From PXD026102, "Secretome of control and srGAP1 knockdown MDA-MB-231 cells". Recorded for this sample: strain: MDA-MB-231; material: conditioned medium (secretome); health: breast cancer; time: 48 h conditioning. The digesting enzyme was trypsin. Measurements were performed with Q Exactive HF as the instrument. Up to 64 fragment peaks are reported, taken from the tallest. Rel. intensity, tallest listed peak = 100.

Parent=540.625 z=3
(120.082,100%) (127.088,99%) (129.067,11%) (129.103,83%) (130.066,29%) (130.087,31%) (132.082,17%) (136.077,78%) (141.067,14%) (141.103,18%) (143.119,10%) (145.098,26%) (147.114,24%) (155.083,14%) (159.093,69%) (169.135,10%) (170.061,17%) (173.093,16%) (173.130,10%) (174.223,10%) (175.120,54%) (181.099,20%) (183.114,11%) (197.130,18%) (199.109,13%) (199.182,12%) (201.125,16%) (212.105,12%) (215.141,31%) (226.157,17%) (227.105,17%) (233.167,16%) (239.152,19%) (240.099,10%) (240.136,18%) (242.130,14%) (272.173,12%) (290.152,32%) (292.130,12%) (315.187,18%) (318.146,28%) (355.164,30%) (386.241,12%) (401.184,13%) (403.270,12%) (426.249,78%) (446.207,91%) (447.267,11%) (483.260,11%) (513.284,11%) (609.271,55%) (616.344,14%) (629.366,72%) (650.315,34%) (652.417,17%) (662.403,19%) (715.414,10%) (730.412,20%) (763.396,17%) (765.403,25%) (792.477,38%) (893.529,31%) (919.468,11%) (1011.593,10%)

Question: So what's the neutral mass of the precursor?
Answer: From (m/z − 1.00728) × 3 we get 1618.853 Da.

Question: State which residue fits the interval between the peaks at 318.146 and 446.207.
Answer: A difference of 128.061 is observed; it matches glutamine (Q), residue mass 128.059.

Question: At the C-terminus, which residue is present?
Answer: The residue is lysine (K).

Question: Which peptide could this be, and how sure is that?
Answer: (cam)-PYQYPALTPEQKK (confidence 90%)

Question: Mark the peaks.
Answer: a1 127.088, y1-H2O 129.103, y1-NH3 130.087, Imm-Y 136.077, y1 147.114, b1 155.083, a2 290.152, y5²⁺ 315.187, b2 318.146, internal PEQ 355.164, y3-NH3 386.241, y3 403.270, b3 446.207, internal PEQK 483.260, b4 609.271, y5 629.366, y6 730.412, y9 1011.593

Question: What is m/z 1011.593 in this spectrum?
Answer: At m/z 1011.593 the ion is y9, which denotes the last 9 residues (PALTPEQKK), charge 1+.

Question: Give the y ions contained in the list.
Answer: y1, y3, y5, y6 and y9.

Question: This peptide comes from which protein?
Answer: Fructose-bisphosphate aldolase A (ALDOA, P04075), residues 2 to 14.

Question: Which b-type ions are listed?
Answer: b1, b2, b3 and b4.